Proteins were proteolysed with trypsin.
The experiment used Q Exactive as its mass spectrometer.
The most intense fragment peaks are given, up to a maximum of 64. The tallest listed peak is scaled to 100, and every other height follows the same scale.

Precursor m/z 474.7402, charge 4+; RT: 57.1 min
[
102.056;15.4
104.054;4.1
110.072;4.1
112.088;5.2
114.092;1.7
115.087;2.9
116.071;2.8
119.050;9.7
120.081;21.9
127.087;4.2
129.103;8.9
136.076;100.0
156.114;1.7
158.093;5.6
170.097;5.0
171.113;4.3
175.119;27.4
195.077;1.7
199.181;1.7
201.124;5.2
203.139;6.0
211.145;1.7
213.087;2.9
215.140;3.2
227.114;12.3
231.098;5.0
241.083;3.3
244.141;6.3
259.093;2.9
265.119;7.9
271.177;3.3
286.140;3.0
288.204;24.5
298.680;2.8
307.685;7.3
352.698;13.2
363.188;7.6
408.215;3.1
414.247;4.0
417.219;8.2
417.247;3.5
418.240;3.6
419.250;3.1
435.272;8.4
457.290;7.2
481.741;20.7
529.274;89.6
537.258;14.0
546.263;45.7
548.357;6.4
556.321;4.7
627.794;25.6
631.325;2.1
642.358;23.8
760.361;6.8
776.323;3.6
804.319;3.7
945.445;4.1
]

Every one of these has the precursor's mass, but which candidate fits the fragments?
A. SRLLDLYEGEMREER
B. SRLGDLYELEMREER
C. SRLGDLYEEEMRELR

C, i.e. SRLGDLYEEEMRELR.

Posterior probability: 0.99
Matched peaks:
136.076 imm(Y)
529.274 b5
546.263 y8 2+
175.119 y1
627.794 y9 2+
288.204 y2
642.358 b6
481.741 y7 2+
102.056 imm(E)
537.258 y8-H2O 2+
352.698 y5 2+
227.114 b2-NH3
417.219 y6 2+
244.141 b2
158.093 y1-NH3
112.088 imm(R-NH3)
231.098 internal EE-CO
556.321 y4-NH3
171.113 internal LG
104.054 imm(M)
945.445 y7-NH3
414.247 b4
417.247 y3
271.177 y2-NH3
241.083 internal EE-H2O
408.215 y6-H2O 2+
286.140 internal LGD
259.093 internal EE